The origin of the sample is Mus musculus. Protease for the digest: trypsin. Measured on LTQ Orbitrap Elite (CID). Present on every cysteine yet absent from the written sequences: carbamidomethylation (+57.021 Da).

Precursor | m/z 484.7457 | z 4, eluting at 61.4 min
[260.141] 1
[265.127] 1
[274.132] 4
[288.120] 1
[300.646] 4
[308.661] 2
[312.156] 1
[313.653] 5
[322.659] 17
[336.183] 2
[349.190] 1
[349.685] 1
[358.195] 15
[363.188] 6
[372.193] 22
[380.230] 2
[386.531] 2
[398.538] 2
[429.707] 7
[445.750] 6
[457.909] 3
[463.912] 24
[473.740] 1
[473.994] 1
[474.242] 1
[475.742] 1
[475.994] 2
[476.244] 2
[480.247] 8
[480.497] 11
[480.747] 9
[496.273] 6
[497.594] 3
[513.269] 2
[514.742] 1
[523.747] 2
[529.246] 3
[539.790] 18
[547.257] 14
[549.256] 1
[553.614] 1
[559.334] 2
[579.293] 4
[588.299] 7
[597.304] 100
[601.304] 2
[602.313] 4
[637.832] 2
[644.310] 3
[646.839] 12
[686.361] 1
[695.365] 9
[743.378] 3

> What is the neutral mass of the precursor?
A neutral mass of 1934.954 Da follows from (m/z − 1.00728) × 4.

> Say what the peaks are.
y5 at 559.334, y7^2 +SI at 380.230, y8^2 +M at 445.750, y9^2 +T at 496.273, y10^2 +S at 539.790, y11^2 +N[Deamidated] at 597.304, y11^3 at 398.538, y12^2 +V at 646.839, y13^2 +P at 695.365, y13^3 at 463.912, y14^3 +T at 497.594, y17^3 +KGE at 602.313, b2 +MK at 260.141, b5 +GET at 547.257, b5^2 at 274.132, b6 +P at 644.310, b6^2 at 322.659, b7 +V at 743.378, b7^2 at 372.193, b8^2 +N[Deamidated] at 429.707, b10^2 +ST at 523.747, y11-H2O^2 at 588.299, y12-H2O^2 at 637.832, y13-H2O^2 at 686.361, b5-H2O at 529.246, b5-H2O^2 at 265.127, b6-H2O^2 at 313.653, b7-H2O^2 at 363.188, b10-H2O^2 at 514.742, precursor-H2O^4 at 480.247, int GET at 288.120, int PVN[Deamidated] at 312.156, precursor-H2O^4 13C at 480.497, precursor-H2O^4 13C2 at 480.747

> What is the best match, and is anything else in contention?
MKGETPVN[Deamidated]STMSIGQARK
Estimated probability: 99%
Competing matches: n/a

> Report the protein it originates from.
Guanine nucleotide-binding protein G(I)/G(S)/G(O) subunit gamma-3 (Gng3, P63216), residues 1 to 18.

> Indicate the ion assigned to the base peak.
That's y11^2 at m/z 597.304, in other words the last 11 residues (NSTMSIGQARK), charge 2+.

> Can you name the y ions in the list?
y5, y7, y8, y9, y10, y11, y12, y13, y14 and y17.

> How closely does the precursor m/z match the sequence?
The calculated m/z is 484.7461, so the error is -0.9 ppm.